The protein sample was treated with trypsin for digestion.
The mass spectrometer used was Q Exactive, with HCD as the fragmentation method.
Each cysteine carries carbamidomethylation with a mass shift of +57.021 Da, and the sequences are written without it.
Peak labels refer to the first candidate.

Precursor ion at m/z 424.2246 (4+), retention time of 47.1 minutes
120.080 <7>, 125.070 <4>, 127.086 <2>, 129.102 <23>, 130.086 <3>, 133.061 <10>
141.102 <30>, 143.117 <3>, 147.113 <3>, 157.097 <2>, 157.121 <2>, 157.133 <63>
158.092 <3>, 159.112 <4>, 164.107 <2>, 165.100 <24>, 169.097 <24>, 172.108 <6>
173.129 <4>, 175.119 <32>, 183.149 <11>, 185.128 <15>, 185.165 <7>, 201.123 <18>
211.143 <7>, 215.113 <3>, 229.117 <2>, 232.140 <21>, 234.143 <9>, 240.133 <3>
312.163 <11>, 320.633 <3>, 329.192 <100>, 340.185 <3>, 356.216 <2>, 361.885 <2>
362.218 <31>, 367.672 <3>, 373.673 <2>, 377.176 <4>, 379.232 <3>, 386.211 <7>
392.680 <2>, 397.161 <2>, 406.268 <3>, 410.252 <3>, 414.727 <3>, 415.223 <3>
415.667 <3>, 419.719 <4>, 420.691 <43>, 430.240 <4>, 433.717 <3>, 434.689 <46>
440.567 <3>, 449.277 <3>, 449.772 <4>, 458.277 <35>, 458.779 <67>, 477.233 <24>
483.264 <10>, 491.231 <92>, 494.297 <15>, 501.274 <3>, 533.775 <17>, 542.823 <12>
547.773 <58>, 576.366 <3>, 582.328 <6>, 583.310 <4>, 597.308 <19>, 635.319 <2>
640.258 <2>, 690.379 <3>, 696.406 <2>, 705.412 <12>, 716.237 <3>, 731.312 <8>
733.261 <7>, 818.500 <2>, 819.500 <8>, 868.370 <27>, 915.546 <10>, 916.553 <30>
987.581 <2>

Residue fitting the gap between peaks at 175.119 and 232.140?
Here the gap is 57.021, a match for glycine (G) with its residue mass of 57.021.

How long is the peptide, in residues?
It has 15 residues.

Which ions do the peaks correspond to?
y_1 +R (175.12) | y_2 +G (232.14) | y_3 +P (329.19) | y_3^2 (165.10) | y_4 +T (430.24) | y_5 +A (501.27) | b_2 +DL (229.12) | b_6 (731.31) | b_7 +H (868.37) | b_7^2 (434.69) | b_8^2 +L (491.23) | b_9^2 +L (547.77) | b_10^2 +V (597.31) | y_1-NH3 (158.09) | y_2-NH3 (215.11) | y_3-NH3 (312.16) | y_5-H2O (483.26) | y_6-H2O (582.33) | y_7-NH3 (696.41) | a_2 (201.12) | parent-H2O^4 (419.72)

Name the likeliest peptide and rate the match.
DLERGCHLLVATPGR [confident]

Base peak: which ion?
Identity of m/z 329.192: y_3 - the last 3 residues (PGR), charge 1+.

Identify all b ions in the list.
b2, b6, b7, b8, b9 and b10.

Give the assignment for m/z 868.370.
That's b_7 at m/z 868.370, in other words the first 7 residues (DLERGCH), charge 1+.